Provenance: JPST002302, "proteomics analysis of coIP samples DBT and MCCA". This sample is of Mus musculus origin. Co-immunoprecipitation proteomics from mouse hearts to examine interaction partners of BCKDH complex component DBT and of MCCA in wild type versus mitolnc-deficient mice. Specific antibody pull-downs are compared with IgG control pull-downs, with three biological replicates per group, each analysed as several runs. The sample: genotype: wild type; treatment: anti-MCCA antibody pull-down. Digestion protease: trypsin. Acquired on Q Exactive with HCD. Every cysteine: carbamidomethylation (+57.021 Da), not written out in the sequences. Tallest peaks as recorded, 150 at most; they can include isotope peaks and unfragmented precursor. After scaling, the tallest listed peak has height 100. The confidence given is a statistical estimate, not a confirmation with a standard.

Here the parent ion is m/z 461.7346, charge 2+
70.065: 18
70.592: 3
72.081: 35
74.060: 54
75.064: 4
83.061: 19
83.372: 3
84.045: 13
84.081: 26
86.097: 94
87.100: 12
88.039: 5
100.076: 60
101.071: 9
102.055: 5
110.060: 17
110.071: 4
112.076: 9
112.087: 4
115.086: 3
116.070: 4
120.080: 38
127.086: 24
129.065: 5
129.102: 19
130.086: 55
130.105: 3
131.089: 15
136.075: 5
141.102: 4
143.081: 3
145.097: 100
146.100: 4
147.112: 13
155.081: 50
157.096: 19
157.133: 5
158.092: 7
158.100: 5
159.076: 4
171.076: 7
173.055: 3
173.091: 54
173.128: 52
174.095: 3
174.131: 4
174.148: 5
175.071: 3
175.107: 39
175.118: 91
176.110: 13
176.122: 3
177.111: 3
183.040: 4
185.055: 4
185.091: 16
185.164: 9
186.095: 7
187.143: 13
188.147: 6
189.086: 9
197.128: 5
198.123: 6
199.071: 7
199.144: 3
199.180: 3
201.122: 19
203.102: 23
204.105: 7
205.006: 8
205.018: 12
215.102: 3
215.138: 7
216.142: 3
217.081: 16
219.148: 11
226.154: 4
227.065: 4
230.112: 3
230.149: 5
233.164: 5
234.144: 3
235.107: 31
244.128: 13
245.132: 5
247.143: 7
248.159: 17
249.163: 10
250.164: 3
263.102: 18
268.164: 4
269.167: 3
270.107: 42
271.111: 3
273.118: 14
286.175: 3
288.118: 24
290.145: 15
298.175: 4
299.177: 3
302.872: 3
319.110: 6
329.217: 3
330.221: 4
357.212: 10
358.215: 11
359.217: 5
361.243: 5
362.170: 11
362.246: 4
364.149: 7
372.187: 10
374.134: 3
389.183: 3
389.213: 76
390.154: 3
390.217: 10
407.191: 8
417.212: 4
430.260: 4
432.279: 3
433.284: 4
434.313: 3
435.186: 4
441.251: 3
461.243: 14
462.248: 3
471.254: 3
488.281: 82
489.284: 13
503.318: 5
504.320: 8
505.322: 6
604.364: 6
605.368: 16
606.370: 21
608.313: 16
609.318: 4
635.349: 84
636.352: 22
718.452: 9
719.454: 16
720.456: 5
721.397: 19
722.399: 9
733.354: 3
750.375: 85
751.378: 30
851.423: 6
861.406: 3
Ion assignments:
mz,ion
72.08,imm. V
74.06,imm. T
75.06,imm. T isotope
88.04,imm. D
112.09,imm. R-NH3
120.08,imm. F
145.10,a2
146.10,a2 isotope
155.08,b2-H2O
158.09,y1-NH3
173.09,b2
174.10,b2 isotope
175.12,y1
176.12,y1 isotope
189.09,int(TD-CO)
199.07,int(TD-H2O)
199.14,int(VV)
215.10,int(VD)
217.08,int(TD)
219.15,int(FV-CO)
235.11,int(DF-CO)
247.14,int(FV)
263.10,int(DF)
270.11,b3-H2O
271.11,b3-H2O isotope
273.12,y2-NH3
288.12,b3
290.15,y2
362.17,int(DFV)
364.15,int(TDF)
372.19,y3-NH3
389.21,y3
390.22,y3 isotope
407.19,a4
417.21,y7-H2O++
435.19,b4
471.25,y4-NH3
488.28,y4
489.28,y4 isotope
635.35,y5
636.35,y5 isotope
733.35,y6-NH3
750.38,y6
751.38,y6 isotope
851.42,y7
First choice: ATDFVVDR
Conf.: firm, 99%
Runners-up: none
Monoisotopic mass: 921.4556 Da; Matched intensity: 51%; Bond coverage: 7 of 7; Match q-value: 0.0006; Organism: Mus musculus